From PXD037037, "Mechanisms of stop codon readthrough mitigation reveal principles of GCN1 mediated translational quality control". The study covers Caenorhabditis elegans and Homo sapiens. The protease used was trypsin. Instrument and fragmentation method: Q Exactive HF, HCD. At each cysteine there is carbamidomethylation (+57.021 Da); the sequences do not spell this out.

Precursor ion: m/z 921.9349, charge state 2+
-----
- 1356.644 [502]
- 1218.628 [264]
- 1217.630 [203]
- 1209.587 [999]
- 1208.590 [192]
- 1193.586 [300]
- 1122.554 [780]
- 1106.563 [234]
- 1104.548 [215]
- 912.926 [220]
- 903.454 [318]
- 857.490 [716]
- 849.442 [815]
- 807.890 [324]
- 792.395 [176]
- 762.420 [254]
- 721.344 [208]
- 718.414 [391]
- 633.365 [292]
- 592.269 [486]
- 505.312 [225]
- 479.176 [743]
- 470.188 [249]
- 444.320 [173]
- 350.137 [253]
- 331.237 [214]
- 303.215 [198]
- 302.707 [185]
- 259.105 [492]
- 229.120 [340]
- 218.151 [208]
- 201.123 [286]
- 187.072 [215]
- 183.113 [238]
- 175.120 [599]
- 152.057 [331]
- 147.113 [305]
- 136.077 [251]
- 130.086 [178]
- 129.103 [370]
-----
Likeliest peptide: LDSGNFSW[+15.9949]ASEQTTRK [more likely than not]
Observed mass: 1841.855 Da
Annotated peaks:
-----
- 1356.644 [502] y11
- 1218.628 [264] ?
- 1217.630 [203] ?
- 1209.587 [999] y10
- 1208.590 [192] ?
- 1193.586 [300] ?
- 1122.554 [780] y9
- 1106.563 [234] ?
- 1104.548 [215] y9-H2O
- 912.926 [220] p-H2O(2+)
- 903.454 [318] y8-NH3
- 857.490 [716] ?
- 849.442 [815] y7
- 807.890 [324] y14(2+)
- 792.395 [176] ?
- 762.420 [254] y6
- 721.344 [208] ?
- 718.414 [391] ?
- 633.365 [292] y5
- 592.269 [486] ?
- 505.312 [225] y4
- 479.176 [743] ?
- 470.188 [249] b5-NH3
- 444.320 [173] ?
- 350.137 [253] ?
- 331.237 [214] ?
- 303.215 [198] y2
- 302.707 [185] ?
- 259.105 [492] SGN internal
- 229.120 [340] b2
- 218.151 [208] ?
- 201.123 [286] a2
- 187.072 [215] ?
- 183.113 [238] ?
- 175.120 [599] ?
- 152.057 [331] ?
- 147.113 [305] y1
- 136.077 [251] ?
- 130.086 [178] y1-NH3
- 129.103 [370] y1-H2O
-----